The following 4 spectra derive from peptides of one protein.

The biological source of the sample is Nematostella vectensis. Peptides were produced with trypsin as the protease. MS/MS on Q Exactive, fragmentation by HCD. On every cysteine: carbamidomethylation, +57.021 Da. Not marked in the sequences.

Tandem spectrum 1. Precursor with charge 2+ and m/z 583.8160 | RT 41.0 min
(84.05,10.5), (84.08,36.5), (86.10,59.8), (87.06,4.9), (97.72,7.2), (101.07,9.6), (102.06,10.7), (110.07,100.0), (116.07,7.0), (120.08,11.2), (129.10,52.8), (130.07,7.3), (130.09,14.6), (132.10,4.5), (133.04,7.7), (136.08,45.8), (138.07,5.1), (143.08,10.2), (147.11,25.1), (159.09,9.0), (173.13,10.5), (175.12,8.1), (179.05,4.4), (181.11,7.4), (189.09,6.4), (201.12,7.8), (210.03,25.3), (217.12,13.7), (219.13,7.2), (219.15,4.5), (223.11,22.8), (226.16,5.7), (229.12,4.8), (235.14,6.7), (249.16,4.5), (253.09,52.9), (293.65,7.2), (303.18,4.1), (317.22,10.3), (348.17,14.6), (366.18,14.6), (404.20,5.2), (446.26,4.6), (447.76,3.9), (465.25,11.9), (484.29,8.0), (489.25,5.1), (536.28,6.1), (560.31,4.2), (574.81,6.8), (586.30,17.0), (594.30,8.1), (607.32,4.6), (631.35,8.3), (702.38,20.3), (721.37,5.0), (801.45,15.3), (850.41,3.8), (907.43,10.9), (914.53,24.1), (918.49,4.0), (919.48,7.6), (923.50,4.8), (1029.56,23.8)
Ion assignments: immonium E-18 at 84.05, immonium K-17 at 84.08, immonium L/I at 86.10, immonium N at 87.06, immonium E at 102.06, immonium H at 110.07, y1-18 at 129.10, y1-17 at 130.09, internal AA at 143.08, y1 at 147.11, internal DL-28 at 201.12, internal DL at 229.12, b2 at 253.09, y3 at 317.22, b3-18 at 348.17, b3 at 366.18, y4 at 446.26, b4 at 465.25, b5 at 536.28, y5 at 560.31, p-18^2 at 574.81, b6 at 607.32, y6 at 631.35, y7 at 702.38, b7 at 721.37, y8 at 801.45, b8 at 850.41, b9 at 907.43, y9 at 914.53, y10 at 1029.56
Match: HDLVAANEGIK
Confidence: near certain
Lower-ranked matches: none

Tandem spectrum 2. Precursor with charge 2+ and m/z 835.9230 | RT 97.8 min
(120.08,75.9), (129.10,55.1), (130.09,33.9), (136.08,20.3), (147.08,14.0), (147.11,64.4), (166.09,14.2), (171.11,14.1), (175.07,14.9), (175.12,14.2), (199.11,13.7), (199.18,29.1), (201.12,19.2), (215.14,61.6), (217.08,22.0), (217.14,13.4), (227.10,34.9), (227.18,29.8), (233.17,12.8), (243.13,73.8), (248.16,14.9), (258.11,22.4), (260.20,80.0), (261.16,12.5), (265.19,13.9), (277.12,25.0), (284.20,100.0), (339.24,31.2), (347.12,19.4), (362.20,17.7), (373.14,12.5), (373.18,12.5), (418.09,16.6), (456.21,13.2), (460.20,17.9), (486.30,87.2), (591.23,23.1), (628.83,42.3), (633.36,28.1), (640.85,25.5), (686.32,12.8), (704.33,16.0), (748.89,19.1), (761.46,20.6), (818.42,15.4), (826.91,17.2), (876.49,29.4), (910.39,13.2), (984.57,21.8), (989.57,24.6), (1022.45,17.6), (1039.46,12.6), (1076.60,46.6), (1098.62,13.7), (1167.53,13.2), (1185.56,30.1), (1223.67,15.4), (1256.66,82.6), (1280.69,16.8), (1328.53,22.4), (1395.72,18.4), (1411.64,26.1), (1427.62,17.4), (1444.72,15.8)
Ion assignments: immonium F at 120.08, y1-18 at 129.10, y1-17 at 130.09, a2 at 147.08, y1 at 147.11, b2 at 175.07, internal PE-28 at 199.11, internal SL at 201.12, internal EI-28 at 215.14, internal TD at 217.08, internal PE at 227.10, internal EI at 243.13, b3-18 at 258.11, y2 at 260.20, b4-18 at 373.14, y4 at 486.30, y5 at 633.36, y11^2 at 640.85, y13^2 at 748.89, y6 at 761.46, p-18^2 at 826.91, y7 at 876.49, y8 at 989.57, y9 at 1076.60, b11-18 at 1167.53, b11 at 1185.56, y10 at 1223.67, y11 at 1280.69, y12 at 1395.72, b13 at 1411.64
Match: SSTDGFSLDKFPEIK
Confidence: near certain
Lower-ranked matches: none

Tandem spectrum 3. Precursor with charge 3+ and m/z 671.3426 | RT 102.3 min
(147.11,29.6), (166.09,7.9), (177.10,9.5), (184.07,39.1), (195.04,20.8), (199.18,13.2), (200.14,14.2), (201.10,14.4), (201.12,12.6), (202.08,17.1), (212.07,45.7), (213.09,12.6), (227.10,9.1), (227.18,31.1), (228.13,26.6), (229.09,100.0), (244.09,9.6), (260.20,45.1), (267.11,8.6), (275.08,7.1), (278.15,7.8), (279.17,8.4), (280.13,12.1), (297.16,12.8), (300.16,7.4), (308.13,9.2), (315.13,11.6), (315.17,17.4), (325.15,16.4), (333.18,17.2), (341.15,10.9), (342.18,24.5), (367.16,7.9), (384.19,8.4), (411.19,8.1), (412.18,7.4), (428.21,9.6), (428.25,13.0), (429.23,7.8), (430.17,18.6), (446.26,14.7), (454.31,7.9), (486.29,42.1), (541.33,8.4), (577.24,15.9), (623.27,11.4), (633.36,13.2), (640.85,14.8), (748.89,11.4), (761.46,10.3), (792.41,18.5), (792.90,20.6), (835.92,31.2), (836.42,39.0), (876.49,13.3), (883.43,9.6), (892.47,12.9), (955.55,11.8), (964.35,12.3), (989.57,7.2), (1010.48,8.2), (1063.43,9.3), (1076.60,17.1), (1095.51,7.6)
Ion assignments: y1 at 147.11, internal NL-28 at 200.14, a2 at 201.10, internal LS at 201.12, b2-17 at 212.07, internal PE at 227.10, internal NL at 228.13, b2 at 229.09, y2 at 260.20, internal NLS-18 at 297.16, internal NLS at 315.17, b3-17 at 325.15, b3 at 342.18, b4-17 at 412.18, y4 at 486.29, y5 at 633.36, y11^2 at 640.85, y13^2 at 748.89, y6 at 761.46, y14^2 at 792.41, y14^2 isotope at 792.90, y15^2 at 835.92, y15^2 isotope at 836.42, y7 at 876.49, y16^2 at 892.47, y8 at 989.57, y9 at 1076.60
Match: NNLSSTDGFSLDKFPEIK
Confidence: near certain
Lower-ranked matches: none

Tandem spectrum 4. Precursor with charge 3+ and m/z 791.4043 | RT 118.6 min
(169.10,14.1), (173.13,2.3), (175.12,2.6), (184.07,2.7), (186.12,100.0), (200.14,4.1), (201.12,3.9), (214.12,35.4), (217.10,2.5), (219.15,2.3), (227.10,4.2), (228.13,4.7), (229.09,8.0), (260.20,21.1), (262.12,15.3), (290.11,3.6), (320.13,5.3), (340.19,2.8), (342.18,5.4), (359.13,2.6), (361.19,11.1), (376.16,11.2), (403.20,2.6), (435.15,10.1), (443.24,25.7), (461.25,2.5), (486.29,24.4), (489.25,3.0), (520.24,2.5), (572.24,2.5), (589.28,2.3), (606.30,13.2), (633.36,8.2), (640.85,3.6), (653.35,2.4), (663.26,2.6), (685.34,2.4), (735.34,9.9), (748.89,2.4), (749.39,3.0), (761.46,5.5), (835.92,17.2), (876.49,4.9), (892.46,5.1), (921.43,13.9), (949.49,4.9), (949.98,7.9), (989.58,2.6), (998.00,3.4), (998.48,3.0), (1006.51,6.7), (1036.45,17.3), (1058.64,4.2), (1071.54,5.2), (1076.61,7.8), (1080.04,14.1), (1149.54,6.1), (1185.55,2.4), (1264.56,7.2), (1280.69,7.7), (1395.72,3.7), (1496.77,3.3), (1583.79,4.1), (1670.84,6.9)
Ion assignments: internal LS-28 at 173.13, a2 at 186.12, internal NL-28 at 200.14, internal LS at 201.12, b2 at 214.12, internal PE at 227.10, internal NL at 228.13, internal NN at 229.09, y2 at 260.20, internal FN at 262.12, internal DGF at 320.13, internal PEI at 340.19, internal NNL at 342.18, b3 at 361.19, internal FNN at 376.16, y4 at 486.29, internal FNNL at 489.25, b5 at 589.28, y5 at 633.36, y11^2 at 640.85, b6-17 at 685.34, y13^2 at 748.89, y13^2 isotope at 749.39, y6 at 761.46, y15^2 at 835.92, y7 at 876.49, y16^2 at 892.46, y17^2 at 949.49, y17^2 isotope at 949.98, y18-17^2 at 998.00, y18^2 at 1006.51, y19-17^2 at 1071.54, y9 at 1076.61, y19^2 at 1080.04, y11 at 1280.69, y12 at 1395.72, y13 at 1496.77, y14 at 1583.79, y15 at 1670.84
Match: NVFNNLSSTDGFSLDKFPEIK
Confidence: near certain
Lower-ranked matches: none

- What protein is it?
  Glutathione transferase (NEMVEDRAFT_v1g179696, A7RMA1).

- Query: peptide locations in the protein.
  NVFNNLSSTDGFSLDKFPEIK (164-184), NNLSSTDGFSLDKFPEIK (167-184), SSTDGFSLDKFPEIK (170-184), HDLVAANEGIK (187-197).

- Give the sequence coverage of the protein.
  Together they cover 32 out of 208 residues (15%).